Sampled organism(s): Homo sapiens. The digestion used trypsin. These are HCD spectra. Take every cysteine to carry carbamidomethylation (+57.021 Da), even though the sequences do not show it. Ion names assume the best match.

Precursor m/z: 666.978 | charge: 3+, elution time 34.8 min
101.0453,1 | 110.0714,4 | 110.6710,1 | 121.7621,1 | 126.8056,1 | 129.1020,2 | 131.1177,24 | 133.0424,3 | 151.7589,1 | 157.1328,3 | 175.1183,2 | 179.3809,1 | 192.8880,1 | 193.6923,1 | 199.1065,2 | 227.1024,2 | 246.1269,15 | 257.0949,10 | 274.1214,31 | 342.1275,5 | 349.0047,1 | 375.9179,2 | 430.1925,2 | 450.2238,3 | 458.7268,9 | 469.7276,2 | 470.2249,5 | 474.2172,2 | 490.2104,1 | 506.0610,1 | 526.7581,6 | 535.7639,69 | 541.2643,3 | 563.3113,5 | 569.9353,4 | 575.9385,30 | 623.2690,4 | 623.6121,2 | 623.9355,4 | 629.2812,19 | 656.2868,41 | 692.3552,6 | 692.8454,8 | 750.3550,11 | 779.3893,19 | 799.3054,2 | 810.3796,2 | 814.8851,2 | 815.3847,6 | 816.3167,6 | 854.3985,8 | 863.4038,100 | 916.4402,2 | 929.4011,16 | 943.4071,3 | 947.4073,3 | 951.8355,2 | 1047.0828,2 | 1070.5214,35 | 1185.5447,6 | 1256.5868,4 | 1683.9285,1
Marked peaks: [(175.12, "y1"), (450.22, "y4"), (563.31, "y5"), (692.36, "y6"), (779.39, "y7"), (916.44, "y8"), (458.73, "y8^2"), (1070.52, "y10"), (535.76, "y10^2"), (1185.54, "y11"), (1256.59, "y12"), (692.85, "y13^2"), (750.36, "y14^2"), (814.89, "y15^2"), (863.40, "y16^2"), (575.94, "y16^3"), (629.28, "y17^3"), (274.12, "b2"), (929.40, "b8"), (526.76, "y10-18^2"), (854.40, "y16-18^2"), (246.13, "a2"), (199.11, "internal PE-28"), (227.10, "internal PE"), (342.13, "internal PED"), (430.19, "internal DKAD"), (470.22, "internal PEDK"), (541.26, "internal PEDKA"), (656.29, "internal PEDKAD"), (110.07, "immonium H"), (133.04, "immonium C(cam)")]
Assignment: ICPEDKADPGHSEISSTR
Posterior probability: 99%
Modified residues: only the fixed ones; Source protein: Chordin-like protein 2 (CHRDL2, Q6WN34); Residues: 313-330